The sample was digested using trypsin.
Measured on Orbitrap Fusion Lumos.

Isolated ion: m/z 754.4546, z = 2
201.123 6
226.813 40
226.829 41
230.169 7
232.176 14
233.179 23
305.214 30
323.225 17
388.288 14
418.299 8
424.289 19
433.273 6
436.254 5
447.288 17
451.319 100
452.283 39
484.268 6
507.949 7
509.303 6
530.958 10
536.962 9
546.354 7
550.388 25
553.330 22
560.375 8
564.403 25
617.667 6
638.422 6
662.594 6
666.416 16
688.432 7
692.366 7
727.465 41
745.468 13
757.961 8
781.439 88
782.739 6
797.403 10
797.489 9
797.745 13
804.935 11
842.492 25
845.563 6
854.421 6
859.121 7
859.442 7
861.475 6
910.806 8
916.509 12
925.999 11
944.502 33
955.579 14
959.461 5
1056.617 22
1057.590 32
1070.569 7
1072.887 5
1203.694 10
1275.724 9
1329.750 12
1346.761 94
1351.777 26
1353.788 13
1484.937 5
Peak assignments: 451.319 y1+; 564.403 y2+; 727.465 y3+; 842.492 y4+; 955.579 y5+; 1056.617 y6+; 452.283 b1+; 553.330 b2+; 666.416 b3+; 781.439 b4+; 944.502 b5+; 1057.590 b6+; 424.289 a1+; 638.422 a3+; 916.509 a5+; 305.214 tag ion
Candidate peptides: {"[+304.2071]-FTLDYLK[+304.2071]": "99%"}
Modified residues: a TMTpro tag on the N-terminus and a TMTpro tag on K7
Formula: C60[13C]14H116N10[15N]4O18
Calculated mass: 1506.8943 Da
Precursor error: +0.2 ppm
Bond coverage: 6 of 6